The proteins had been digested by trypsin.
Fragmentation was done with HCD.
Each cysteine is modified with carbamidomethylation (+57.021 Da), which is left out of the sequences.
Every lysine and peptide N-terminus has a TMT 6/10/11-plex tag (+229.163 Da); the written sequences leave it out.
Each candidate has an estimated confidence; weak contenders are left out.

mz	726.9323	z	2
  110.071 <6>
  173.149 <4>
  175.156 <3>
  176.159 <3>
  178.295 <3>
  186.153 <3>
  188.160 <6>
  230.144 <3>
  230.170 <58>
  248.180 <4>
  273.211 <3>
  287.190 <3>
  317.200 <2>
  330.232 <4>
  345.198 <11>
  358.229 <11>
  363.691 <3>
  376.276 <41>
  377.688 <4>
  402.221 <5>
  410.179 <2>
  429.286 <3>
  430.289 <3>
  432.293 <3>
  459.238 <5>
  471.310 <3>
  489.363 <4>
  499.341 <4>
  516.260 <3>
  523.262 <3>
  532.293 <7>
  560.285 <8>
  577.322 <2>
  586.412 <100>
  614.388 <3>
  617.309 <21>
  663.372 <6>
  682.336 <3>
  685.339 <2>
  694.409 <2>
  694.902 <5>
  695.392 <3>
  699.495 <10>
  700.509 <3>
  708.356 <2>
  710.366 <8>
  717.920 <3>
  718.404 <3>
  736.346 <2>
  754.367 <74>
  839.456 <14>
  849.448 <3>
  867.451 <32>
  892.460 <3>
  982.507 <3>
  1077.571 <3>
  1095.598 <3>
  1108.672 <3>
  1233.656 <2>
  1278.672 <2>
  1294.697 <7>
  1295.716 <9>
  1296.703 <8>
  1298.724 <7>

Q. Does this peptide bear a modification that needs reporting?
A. No, there is none to report.

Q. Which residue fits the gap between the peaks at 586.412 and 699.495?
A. The residue matching the gap of 113.083 is leucine or isoleucine (L/I), residue mass 113.084.

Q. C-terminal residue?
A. Residue: lysine (K).

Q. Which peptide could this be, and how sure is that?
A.
1. DGGTGHIPLK, probability 0.99

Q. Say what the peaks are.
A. 586.412 y3; 754.367 b6; 230.170 whole tag; 376.276 y1; 867.451 b7; 617.309 b5; 839.456 a7; 345.198 b1; 699.495 y4; 560.285 b4; 532.293 a4; 110.071 imm(H); 459.238 b3; 402.221 b2; 489.363 y2; 377.688 b6^2+; 1077.571 b9; 849.448 b7-H2O; 717.920 prec-H2O^2+; 1108.672 y9; 736.346 b6-H2O; 317.200 a1